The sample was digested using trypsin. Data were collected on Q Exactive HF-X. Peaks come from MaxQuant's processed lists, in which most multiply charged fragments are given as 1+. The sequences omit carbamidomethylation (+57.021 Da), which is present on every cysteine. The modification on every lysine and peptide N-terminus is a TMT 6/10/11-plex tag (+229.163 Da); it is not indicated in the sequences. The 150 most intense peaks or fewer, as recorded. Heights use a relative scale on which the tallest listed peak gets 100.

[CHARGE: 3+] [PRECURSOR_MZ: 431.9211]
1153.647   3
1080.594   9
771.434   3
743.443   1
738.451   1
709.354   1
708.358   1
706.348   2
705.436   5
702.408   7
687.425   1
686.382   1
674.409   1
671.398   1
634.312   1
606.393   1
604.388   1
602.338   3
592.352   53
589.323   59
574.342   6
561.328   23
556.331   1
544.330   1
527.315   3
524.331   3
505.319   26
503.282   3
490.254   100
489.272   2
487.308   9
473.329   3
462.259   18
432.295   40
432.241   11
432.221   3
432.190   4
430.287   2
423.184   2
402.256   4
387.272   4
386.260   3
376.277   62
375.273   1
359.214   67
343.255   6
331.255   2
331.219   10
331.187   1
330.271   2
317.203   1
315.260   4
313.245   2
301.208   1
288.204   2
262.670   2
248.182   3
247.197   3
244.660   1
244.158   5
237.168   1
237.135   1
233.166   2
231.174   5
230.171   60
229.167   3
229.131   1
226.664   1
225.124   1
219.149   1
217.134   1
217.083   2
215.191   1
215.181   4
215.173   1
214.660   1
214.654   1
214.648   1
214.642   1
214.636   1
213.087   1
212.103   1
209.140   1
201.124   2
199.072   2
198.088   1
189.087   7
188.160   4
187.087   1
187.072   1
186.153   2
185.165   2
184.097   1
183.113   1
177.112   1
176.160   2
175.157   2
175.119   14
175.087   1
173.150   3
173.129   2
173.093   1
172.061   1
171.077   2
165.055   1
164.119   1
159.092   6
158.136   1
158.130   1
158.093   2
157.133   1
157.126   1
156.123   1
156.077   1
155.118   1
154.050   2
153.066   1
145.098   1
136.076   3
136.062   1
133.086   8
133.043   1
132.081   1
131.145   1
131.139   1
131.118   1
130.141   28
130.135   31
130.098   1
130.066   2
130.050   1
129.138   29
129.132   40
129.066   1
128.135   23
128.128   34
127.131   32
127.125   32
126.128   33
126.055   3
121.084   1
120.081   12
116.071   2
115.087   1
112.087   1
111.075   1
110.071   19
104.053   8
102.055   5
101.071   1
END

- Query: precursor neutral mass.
  Applying (m/z − 1.00728) × 3 yields 1292.741 Da.

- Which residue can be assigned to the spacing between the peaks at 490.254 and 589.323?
  Observed difference: 99.069. Matching residue: valine (V). Residue mass: 99.068.

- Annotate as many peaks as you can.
  376.28 y1; 505.32 y2; 592.35 y3; 705.44 y4; 359.21 b1; 490.25 b2; 589.32 b3; 702.41 b4; 487.31 y2-H2O; 244.16 y2-H2O++; 574.34 y3-H2O; 687.43 y4-H2O; 771.43 b5-H2O; 331.22 a1; 462.26 a2; 561.33 a3; 674.41 a4; 173.13 internal LS-CO; 183.11 internal LS-H2O; 189.09 internal SE-CO; 199.07 internal SE-H2O; 201.12 internal LS; 217.08 internal SE; 102.06 imm. E; 104.05 imm. M; 230.17 cleaved tag; 126.13 reporter; 127.13 reporter; 127.13 reporter; 128.13 reporter; 128.14 reporter; 129.13 reporter; 129.14 reporter; 130.14 reporter; 130.14 reporter; 131.14 reporter; 131.15 reporter; 231.17 cleaved tag isotope; 244.66 y2-H2O++ isotope

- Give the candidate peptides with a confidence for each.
  EMVLSEK
ID confidence: 99%

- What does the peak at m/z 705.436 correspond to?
  The ion y4 gives the peak at m/z 705.436; it corresponds to the last 4 residues (LSEK), charge 1+.

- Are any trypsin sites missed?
  None.

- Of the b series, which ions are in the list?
  b1, b2, b3 and b4.

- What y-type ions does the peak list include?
  y1, y2, y3 and y4.